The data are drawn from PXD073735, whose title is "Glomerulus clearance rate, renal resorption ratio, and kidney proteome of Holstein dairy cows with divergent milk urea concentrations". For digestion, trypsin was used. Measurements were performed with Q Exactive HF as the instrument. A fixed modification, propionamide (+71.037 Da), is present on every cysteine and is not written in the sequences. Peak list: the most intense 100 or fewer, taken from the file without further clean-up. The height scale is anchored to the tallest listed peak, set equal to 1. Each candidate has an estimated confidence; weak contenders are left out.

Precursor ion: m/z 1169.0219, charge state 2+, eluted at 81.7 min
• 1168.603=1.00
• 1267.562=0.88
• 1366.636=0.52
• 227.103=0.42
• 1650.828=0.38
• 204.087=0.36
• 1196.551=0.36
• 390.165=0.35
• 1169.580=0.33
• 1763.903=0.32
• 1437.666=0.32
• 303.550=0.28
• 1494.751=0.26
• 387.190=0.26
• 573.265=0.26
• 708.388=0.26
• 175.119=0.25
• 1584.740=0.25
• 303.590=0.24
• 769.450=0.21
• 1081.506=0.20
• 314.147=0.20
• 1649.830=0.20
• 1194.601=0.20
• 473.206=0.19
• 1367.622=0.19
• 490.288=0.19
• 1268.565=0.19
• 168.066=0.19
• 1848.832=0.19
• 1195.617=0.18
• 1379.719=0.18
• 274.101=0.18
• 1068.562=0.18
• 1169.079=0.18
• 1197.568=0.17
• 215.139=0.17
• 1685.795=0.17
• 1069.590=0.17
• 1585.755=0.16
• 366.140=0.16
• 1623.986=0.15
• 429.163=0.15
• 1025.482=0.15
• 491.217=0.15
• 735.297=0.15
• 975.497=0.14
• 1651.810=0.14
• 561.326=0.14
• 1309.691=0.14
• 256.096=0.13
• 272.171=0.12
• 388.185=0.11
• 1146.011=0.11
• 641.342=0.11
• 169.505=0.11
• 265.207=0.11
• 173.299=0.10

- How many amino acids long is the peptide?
  Residues: 20.

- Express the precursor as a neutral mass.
  2336.029 Da = 2 × (m/z − 1.00728).

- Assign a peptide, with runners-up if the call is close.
  1. DFPEYTFAVADEEDFATELK, 0.99

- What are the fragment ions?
  490.29 = y4, 561.33 = y5, 708.39 = y6, 1081.51 = y9, 1196.55 = y10, 1267.56 = y11, 1366.64 = y12, 1437.67 = y13, 1584.74 = y14, 1685.80 = y15, 1848.83 = y16, 735.30 = b6-H2O, 390.17 = internal PEY, 1268.57 = y11 13C, 1585.76 = y14 13C

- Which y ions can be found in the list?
  y4, y5, y6, y9, y10, y11, y12, y13, y14, y15 and y16.